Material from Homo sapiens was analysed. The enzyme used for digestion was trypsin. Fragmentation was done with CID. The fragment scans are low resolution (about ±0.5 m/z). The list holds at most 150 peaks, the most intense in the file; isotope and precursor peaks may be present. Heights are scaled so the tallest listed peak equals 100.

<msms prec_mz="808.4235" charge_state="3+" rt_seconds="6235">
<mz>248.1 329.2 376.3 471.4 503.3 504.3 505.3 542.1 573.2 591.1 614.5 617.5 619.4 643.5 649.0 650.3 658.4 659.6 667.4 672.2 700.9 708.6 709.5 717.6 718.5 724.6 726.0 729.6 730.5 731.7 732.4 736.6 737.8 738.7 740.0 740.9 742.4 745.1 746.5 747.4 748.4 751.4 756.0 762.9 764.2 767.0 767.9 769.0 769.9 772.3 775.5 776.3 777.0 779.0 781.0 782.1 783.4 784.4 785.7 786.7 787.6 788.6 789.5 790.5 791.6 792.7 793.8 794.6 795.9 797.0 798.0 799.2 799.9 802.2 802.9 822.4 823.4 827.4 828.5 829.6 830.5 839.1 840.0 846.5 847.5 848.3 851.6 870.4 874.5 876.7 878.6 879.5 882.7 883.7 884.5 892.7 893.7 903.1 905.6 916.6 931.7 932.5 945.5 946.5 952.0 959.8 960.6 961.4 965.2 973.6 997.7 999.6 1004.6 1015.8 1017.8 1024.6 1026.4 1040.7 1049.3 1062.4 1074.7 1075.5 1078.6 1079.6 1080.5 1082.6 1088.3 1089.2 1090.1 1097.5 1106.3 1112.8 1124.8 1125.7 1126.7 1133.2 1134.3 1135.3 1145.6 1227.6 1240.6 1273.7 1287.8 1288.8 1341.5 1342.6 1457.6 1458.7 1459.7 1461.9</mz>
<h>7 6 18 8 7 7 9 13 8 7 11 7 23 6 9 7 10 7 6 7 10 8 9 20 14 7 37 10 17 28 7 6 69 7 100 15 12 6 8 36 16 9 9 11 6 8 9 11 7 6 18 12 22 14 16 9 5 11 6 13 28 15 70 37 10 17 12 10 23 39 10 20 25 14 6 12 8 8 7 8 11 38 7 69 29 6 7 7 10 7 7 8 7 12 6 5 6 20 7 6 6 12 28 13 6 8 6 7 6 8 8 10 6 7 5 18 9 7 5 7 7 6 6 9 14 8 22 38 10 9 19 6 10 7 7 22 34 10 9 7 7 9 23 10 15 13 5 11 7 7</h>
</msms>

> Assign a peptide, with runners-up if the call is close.
[+229.1629]-AAMFTAGSNFNHVVQNEK[+229.1629]
Confidence: 99%
Runners-up: -

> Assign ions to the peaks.
376.3 -> y1, 505.3 -> y2, 619.4 -> y3, 747.4 -> y4, 846.5 -> y5, 945.5 -> y6, 1082.6 -> y7, 1457.6 -> y10, 729.6 -> y10++, 1026.4 -> y16++, 708.6 -> y17+++, 503.3 -> b3, 751.4 -> b5, 822.4 -> b6, 879.5 -> b7, 1080.5 -> b9, 1227.6 -> b10, 614.5 -> b10++, 1341.5 -> b11, 740.0 -> b12++, 789.5 -> b13++, 839.1 -> b14++, 903.1 -> b15++, 1024.6 -> b17++, 748.4 -> y4 M+1, 823.4 -> b6 M+1, 847.5 -> y5 M+1, 946.5 -> y6 M+1, 1342.6 -> b11 M+1

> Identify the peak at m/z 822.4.
m/z 822.4 is b6: the first 6 residues (AAMFTA), charge 1+.

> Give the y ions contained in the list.
y1, y2, y3, y4, y5, y6, y7, y10, y16 and y17.